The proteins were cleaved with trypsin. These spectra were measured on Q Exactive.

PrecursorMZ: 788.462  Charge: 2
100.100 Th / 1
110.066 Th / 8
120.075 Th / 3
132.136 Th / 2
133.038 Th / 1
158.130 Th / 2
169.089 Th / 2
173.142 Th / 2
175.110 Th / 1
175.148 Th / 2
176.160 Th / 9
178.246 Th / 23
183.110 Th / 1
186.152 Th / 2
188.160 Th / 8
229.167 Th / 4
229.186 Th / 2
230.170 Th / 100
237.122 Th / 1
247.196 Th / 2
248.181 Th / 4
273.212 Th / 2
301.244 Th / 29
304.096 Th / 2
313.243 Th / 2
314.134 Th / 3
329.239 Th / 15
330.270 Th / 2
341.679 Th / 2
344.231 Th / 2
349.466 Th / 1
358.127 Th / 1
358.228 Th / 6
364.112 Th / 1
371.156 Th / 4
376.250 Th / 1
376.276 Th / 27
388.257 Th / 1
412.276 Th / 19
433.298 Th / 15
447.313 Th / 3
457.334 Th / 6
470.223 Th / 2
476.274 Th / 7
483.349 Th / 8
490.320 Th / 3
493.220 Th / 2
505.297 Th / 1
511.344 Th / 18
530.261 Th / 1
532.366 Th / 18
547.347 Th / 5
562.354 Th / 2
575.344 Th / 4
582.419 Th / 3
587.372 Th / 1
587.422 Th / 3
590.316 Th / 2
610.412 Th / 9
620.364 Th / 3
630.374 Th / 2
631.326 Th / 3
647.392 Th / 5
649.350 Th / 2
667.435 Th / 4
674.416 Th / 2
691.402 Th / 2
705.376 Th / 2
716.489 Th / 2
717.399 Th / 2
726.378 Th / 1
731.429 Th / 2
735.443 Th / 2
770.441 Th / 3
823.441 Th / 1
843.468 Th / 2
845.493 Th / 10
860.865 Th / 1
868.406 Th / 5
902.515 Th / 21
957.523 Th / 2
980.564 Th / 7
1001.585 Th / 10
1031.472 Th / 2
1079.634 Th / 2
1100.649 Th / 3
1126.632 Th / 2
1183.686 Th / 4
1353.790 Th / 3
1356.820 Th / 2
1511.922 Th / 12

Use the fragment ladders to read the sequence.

The precursor at m/z 788.462, charge 2+, has a neutral mass of 1574.909 Da.

y-ion series, C-terminus onward, starting at 19.018 (water plus a proton):
y1 376.276: +357.258 = K(+229.16)
y2 433.298: +57.022 = G
y3 532.366: +99.068 = V
y4 647.392: +115.026 = D
y6 845.493: +198.101 = a gap consistent with P + T
y7 902.515: +57.022 = G
y8 1001.585: +99.070 = V
y9 1100.649: +99.064 = V
Whole peptide (MH+) minus the last y ion: 475.27 = a gap consistent with M(+15.99) + V, after taking off the terminal +229.16

b series | from N-terminus | start H+ (1.007):
b1 329.239: +328.232 = V with the terminal +229.16
b2 476.274: +147.035 = M(+15.99)
b3 575.344: +99.070 = V
b4 674.416: +99.072 = V
b5 731.429: +57.013 = G

Partial sequence: [TMT6plex]-VM[Oxidation]VVG[198.101]DVGK[TMT6plex].

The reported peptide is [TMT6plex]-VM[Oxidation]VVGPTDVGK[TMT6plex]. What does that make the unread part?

198.101: PT, 198.100 by calculation
Whole peptide: calculated 1574.911 Da, measured 1574.909.

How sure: 0.99
Annotated peaks:
mz,ion
230.170,tag ion
301.244,a1
314.134,PTD internal
329.239,b1
371.156,GPTD internal
376.276,y1
412.276,b2-CH4SO
433.298,y2
470.223,PTDVG internal
476.274,b2
511.344,b3-CH4SO
532.366,y3
547.347,a3
575.344,b3
610.412,b4-CH4SO
647.392,y4
667.435,b5-CH4SO
674.416,b4
731.429,b5
845.493,y6
902.515,y7
980.564,b8-CH4SO
1001.585,y8
1079.634,b9-CH4SO
1100.649,y9
1183.686,y10-CH4SO